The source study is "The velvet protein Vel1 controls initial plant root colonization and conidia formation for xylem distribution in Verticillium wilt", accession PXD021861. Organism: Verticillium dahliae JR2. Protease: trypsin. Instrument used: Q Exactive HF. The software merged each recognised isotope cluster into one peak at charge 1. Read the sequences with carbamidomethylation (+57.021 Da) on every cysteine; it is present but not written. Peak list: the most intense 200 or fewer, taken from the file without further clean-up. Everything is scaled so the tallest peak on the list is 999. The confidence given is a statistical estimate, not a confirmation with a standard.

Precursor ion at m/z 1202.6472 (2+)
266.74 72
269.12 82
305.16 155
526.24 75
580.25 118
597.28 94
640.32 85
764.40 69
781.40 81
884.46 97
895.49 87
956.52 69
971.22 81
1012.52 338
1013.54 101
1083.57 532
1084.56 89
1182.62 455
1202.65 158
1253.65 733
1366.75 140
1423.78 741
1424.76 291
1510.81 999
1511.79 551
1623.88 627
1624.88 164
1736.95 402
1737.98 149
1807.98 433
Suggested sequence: AAGPNWALLSGLAVAGAGGAYLFTR (90%)
Modifications: none; Elemental formula: C111H170N30O30; Calculated monoisotopic mass: 2403.2699 Da; Share of listed intensity explained: 78%; Bonds covered: 11 of 24; Measured neutral mass: 2403.280 Da; Order taken from the database: A1-W6, G16-A17, G18-R25
Matched peaks: 269.12 -> internal GPN; 580.25 -> b6-NH3+; 597.28 -> b6+; 781.40 -> b8+; 884.46 -> y8+; 895.49 -> y19-H2O++; 1012.52 -> y10+; 1083.57 -> y11+; 1182.62 -> y12+; 1202.65 -> p++; 1253.65 -> y13+; 1366.75 -> y14+; 1423.78 -> y15+; 1510.81 -> y16+; 1623.88 -> y17+; 1624.88 -> y17+ M+1; 1736.95 -> y18+; 1807.98 -> y19+